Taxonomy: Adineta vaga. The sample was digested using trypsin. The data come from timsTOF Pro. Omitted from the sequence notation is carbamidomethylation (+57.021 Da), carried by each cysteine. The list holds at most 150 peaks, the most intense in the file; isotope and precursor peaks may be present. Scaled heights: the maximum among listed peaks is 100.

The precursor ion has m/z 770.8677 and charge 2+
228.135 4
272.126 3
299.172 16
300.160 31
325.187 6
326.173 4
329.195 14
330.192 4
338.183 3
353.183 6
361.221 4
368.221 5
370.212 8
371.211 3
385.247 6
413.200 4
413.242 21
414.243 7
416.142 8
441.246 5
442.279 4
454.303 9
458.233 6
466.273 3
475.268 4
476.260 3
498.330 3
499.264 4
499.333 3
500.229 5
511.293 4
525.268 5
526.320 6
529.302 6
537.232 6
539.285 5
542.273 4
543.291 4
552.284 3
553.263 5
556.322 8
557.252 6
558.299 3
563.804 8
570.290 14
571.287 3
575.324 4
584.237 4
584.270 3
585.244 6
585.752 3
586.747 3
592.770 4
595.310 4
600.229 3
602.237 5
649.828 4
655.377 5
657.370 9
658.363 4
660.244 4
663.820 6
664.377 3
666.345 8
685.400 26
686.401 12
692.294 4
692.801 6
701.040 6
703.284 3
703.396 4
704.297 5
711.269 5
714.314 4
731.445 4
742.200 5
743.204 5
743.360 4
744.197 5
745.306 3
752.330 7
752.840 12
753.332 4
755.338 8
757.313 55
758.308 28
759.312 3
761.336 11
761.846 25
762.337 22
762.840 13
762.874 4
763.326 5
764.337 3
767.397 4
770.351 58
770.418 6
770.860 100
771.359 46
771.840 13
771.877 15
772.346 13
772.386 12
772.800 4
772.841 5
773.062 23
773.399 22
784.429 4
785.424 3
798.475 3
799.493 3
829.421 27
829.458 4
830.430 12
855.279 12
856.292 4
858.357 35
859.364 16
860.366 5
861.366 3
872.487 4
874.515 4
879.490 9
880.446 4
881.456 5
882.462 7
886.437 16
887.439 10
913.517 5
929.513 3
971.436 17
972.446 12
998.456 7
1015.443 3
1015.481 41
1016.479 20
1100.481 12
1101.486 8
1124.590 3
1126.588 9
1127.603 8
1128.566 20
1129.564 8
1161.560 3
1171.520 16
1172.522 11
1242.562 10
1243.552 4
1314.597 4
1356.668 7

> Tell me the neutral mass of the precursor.
With 1.00728 as the proton mass, (m/z − 1.00728) × 2 = 1539.721 Da.

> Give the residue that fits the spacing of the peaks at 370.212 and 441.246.
Gap: 71.034 | Match: alanine (A) | Residue mass: 71.037

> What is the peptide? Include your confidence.
LNAAAELTPCSWAH (confidence 99%)

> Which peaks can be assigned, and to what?
413.200 -> y3 +WAH; 500.229 -> y4 +S; 660.244 -> y5 +C; 757.313 -> y6 +P; 858.357 -> y7 +T; 971.436 -> y8 +L; 1100.481 -> y9 +E; 1171.520 -> y10 +A; 1242.562 -> y11 +A; 714.314 -> y13^2 +NA; 228.135 -> b2 +LN; 299.172 -> b3 +A; 370.212 -> b4 +A; 441.246 -> b5 +A; 570.290 -> b6 +E; 784.429 -> b8 +LT; 881.456 -> b9 +P; 1314.597 -> b12 +CSW; 353.183 -> b4-17; 552.284 -> b6-18; 553.263 -> b6-17; 666.345 -> b7-17; 767.397 -> b8-17; 761.846 -> precursor-18^2; 762.337 -> precursor-17^2; 770.860 -> precursor^2; 272.126 -> internal-AAE; 602.237 -> internal-PCSWA; 762.840 -> precursor-17^2 M+1; 771.359 -> precursor^2 M+1; 859.364 -> y7 M+1; 860.366 -> y7 M+2; 861.366 -> y7 M+3; 972.446 -> y8 M+1; 1101.486 -> y9 M+1; 1172.522 -> y10 M+1

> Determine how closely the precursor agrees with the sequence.
The mass error is +4.4 ppm, as the calculated m/z is 770.8643.

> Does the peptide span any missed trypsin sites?
Missed cleavages: none.

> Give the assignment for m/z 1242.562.
m/z 1242.562 = y11; the last 11 residues (AAELTPCSWAH), charge 1+.

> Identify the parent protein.
Histone-lysine N-methyltransferase, H3 lysine-79 specific (EDS130_LOCUS8222, A0A813X2P3, Adineta ricciae), residues 543 to 556; it is shared, with other genes numbering 2.